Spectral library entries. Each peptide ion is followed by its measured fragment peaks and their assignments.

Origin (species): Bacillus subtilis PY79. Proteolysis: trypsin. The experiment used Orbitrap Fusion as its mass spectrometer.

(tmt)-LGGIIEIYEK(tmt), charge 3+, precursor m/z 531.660
812.510	100 = b6
570.383	93 = b4
668.384	72 = y3
505.320	59 = y2
683.467	54 = b5
376.277	48 = y1
259.273	45
542.388	33 = a4
457.298	32 = b3
136.076	30 = Y immonium
230.171	19 = whole tag
784.515	16 = a6
781.467	14 = y4
487.309	11 = y2-H2O
925.593	9 = b7
655.473	8 = a5
910.510	7 = y5
102.055	7 = E immonium
343.255	6 = b1
243.135	5 = int IE
215.140	5 = int IE-CO
265.119	4 = int YE-CO
249.160	4
892.498	4 = y5-H2O
400.277	3 = b2
315.260	3 = a1
650.373	3 = y3-H2O
248.181	2
176.160	2
897.599	2 = a7
293.114	2 = int YE
429.303	2 = a3
768.520	2
539.341	2
682.478	2
197.129	2
569.386	1
313.245	1
811.509	1
375.274	1
110.072	1
632.362	1
120.081	1
119.049	1
Reliability: 99%

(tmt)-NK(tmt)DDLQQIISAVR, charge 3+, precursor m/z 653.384
259.267	100
816.501	29 = b3
230.171	28 = whole tag
931.524	23 = b4
1300.736	22 = b7
376.277	19
1800.020	19
1142.656	19 = y10
248.182	14
1172.667	13 = b6
1027.630	11 = y9
175.119	10 = y1
1147.653	10
1413.814	10 = b8
110.072	9
1782.998	7
136.076	7
360.246	6
658.370	6
120.081	6
447.315	6
901.015	6
546.384	5
1131.702	5
1257.683	5 = y11
1272.737	4 = a7
786.487	4 = y7
176.160	4
1044.616	4 = b5
545.343	4 = y5
1385.824	4 = a8
1144.677	4 = a6
475.346	4
584.400	3
359.214	3
687.463	3
372.762	3
914.545	3 = y8
1940.120	3
188.160	3
257.125	3
773.399	3
1595.933	3 = b10-H2O
101.071	3 = Q immonium
344.214	3 = b1
561.359	3
658.428	3 = y6
432.258	3 = y4
1643.890	3
337.243	3
846.486	3
471.315	2
685.446	2
1613.936	2 = b10
679.364	2
1728.990	2
1526.895	2 = b9
433.299	2
315.178	2
1262.780	2
619.368	2
341.147	2
472.302	2
701.474	2 = b2
Reliability: 99%

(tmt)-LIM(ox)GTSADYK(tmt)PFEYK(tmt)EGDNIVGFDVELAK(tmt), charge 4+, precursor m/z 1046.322
259.268	100
230.171	41 = whole tag
2685.441	23 = b18-CH4SO
2800.492	22
343.255	18 = b1
1107.627	15 = y8
4119.264	15
376.277	14 = y1
970.543	14 = b8-CH4SO
428.345	14 = a2
447.314	13 = y2
1490.869	13 = b10-CH4SO
3961.110	12
560.399	12 = y3
315.260	12 = a1
2628.403	11 = y19
2884.576	11
788.511	11 = y5
689.442	11 = y4
456.340	10 = b2
3330.761	10 = b24-CH4SO
2913.594	9
1462.872	7
1206.694	7 = y9
2528.318	7
903.538	6 = y6
2863.486	6 = b19
3011.640	6 = b21-CH4SO
3149.728	6
1050.591	5
176.160	5
1829.955	5
2749.445	5 = b18
1715.911	5
3943.104	4
1195.588	4
188.160	4
2643.362	4
1554.863	4 = b10
1034.536	4 = b8
1433.821	4 = y11
1864.029	4 = b13-CH4SO
521.330	3
1150.628	3
2457.260	3
1133.609	3 = b9-CH4SO
2991.594	3
1309.636	3
539.377	3 = b3-CH4SO
2255.232	3 = y16
2782.476	3
3068.660	3 = b22-CH4SO
2042.103	3
386.261	3
2361.225	3
248.181	2
2727.431	2
3662.920	2 = y27-CH4SO
2343.177	2
273.213	2
3421.818	2 = y24
894.492	2 = int PFEYK(tmt)
3776.002	2 = y28-CH4SO
1333.738	2
Reliability: 99%